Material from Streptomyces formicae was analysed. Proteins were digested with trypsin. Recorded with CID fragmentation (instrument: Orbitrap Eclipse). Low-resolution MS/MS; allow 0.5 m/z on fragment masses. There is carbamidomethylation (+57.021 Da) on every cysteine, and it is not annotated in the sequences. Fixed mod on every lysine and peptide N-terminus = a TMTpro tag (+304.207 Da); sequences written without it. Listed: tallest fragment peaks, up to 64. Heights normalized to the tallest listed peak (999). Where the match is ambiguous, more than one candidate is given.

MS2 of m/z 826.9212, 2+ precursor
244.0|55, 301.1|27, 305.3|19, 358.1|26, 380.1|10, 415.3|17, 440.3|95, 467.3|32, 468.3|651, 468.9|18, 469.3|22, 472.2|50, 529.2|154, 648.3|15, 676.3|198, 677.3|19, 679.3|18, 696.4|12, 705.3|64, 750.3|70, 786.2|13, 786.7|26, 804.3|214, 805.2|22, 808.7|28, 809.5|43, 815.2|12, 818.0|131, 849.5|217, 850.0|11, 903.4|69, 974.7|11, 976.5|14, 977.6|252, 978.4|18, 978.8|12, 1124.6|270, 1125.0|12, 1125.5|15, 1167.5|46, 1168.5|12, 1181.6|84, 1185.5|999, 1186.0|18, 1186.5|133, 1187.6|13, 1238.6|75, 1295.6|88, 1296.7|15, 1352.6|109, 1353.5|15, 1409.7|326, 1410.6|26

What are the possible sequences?
YPGGAVQFGGGGGPQ
Certainty: 0.99
Alternatives: none close

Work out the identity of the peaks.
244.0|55 y2, 301.1|27 y3, 305.3|19 ?, 358.1|26 y4, 380.1|10 ?, 415.3|17 ?, 440.3|95 a1, 467.3|32 ?, 468.3|651 b1, 468.9|18 ?, 469.3|22 ?, 472.2|50 y6, 529.2|154 y7, 648.3|15 ?, 676.3|198 y8, 677.3|19 y8 M+1, 679.3|18 b4, 696.4|12 ?, 705.3|64 ?, 750.3|70 b5, 786.2|13 ?, 786.7|26 ?, 804.3|214 y9, 805.2|22 y9 M+1, 808.7|28 ?, 809.5|43 ?, 815.2|12 ?, 818.0|131 p-18^2, 849.5|217 b6, 850.0|11 ?, 903.4|69 y10, 974.7|11 ?, 976.5|14 ?, 977.6|252 b7, 978.4|18 b7 M+1, 978.8|12 ?, 1124.6|270 b8, 1125.0|12 ?, 1125.5|15 ?, 1167.5|46 y14-18, 1168.5|12 ?, 1181.6|84 b9, 1185.5|999 y14, 1186.0|18 ?, 1186.5|133 ?, 1187.6|13 ?, 1238.6|75 b10, 1295.6|88 b11, 1296.7|15 b11 M+1, 1352.6|109 b12, 1353.5|15 b12 M+1, 1409.7|326 b13, 1410.6|26 b13 M+1

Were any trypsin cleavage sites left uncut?
Missed sites: 0.

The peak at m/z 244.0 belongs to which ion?
m/z 244.0 is y2: the last 2 residues (PQ), charge 1+.